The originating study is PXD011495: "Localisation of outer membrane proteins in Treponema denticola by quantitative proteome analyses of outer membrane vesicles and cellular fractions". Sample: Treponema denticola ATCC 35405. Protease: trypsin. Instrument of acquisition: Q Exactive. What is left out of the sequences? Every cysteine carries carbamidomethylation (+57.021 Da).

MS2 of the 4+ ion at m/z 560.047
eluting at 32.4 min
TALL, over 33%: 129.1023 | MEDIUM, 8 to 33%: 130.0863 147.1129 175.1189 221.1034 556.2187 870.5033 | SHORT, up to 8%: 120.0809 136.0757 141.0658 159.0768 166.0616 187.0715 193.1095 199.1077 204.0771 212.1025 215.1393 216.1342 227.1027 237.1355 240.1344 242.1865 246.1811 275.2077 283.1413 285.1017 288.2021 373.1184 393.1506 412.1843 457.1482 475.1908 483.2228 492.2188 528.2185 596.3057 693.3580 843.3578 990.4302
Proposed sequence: M[Oxidation]HGDVPEKEISKPNAEALKK, 0.90
Molecular formula: C96H161N27O32S
Theoretical neutral mass: 2236.1522 Da
Share of listed intensity explained: 67%
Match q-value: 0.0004
Protein match: Formate--tetrahydrofolate ligase (fhs, Q73RR6)
Protein's organism: Treponema denticola
Neutral mass: 2236.159 Da
Order taken from the database: M1-H2, G3-D4, P6-K12, P13-L18
Identified fragments: 129.1023 is y1-H2O, 147.1129 is y1, 130.0863 is y1-NH3, 556.2187 is b5, 870.5033 is y8, 221.1034 is b2-CH4SO, 457.1482 is b4, 285.1017 is b2, 492.2188 is b5-CH4SO, 275.2077 is y2, 283.1413 is internal PNA, 483.2228 is internal PNAEA, 412.1843 is internal PNAE, 596.3057 is internal PNAEAL, 393.1506 is b4-CH4SO